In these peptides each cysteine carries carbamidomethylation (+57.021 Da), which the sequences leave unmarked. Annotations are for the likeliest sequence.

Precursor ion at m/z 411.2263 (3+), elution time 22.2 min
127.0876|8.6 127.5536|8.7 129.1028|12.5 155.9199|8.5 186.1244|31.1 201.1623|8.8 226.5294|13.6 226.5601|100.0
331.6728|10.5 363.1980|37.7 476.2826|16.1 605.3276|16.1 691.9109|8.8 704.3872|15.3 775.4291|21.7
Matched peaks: 186.1244 -> a2; 363.1980 -> y3; 476.2826 -> y4; 605.3276 -> y5; 704.3872 -> y6; 775.4291 -> y7
Peptide matches:
#1 NVDKAVEITSR (confidence 99%)
Modifications: none
Molecular formula: C51H90N16O19
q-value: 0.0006
Source protein: ABC transporter substrate-binding protein (CBS1_09560, A0AAE5XD45)
Position in protein: 244-254
Measured neutral mass: 1230.657 Da
Stretches of unproven order: N1-K4, T9-R11

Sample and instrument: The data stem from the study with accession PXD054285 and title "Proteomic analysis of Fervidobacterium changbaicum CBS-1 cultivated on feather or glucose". The sample originates from Fervidobacterium changbaicum. Protein cleavage by trypsin. The spectra were recorded on Orbitrap Exploris 480.